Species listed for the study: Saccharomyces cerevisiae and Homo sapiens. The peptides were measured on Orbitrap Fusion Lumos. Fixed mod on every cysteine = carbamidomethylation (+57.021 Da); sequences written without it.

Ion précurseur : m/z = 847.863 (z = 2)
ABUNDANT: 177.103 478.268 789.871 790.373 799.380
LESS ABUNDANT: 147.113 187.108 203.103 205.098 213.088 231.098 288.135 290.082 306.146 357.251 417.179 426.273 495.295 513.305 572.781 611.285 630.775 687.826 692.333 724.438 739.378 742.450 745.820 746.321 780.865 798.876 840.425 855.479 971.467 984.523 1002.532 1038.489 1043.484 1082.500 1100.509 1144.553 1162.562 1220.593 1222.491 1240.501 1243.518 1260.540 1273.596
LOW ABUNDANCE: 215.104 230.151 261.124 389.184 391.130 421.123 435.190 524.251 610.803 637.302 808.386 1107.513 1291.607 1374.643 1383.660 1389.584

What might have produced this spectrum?
GFTECEMTKSS(ph)PLK (98%)

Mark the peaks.
- y1, 147.113
- a2, 177.103
- int TE-28, 203.103
- b2, 205.098
- int TE-18, 213.088
- int TK, 230.151
- int TE, 231.098
- b3-18, 288.135
- int EC, 290.082
- b3, 306.146
- y3, 357.251
- int TEC, 391.130
- b4-18, 417.179
- int CEM, 421.123
- y4-98, 426.273
- b4, 435.190
- y5-98, 513.305
- y4, 524.251
- y5, 611.285
- y10^2, 630.775
- y6, 739.378
- y7-98, 742.450
- y12^2, 745.820
- y12^2 isotope, 746.321
- precursor-98^2, 798.876
- y7, 840.425
- y8, 971.467
- y9-98, 1002.532
- y9-18, 1082.500
- y9, 1100.509
- y10-98, 1162.562
- b11-98, 1240.501
- y10-17, 1243.518
- y10, 1260.540
- y11-98, 1291.607
- y11, 1389.584

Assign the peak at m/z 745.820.
Ion y12^2 is the peak at m/z 745.820: the last 12 residues (TECEMTKSSPLK), charge 2+.

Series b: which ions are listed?
b2, b3 and b4.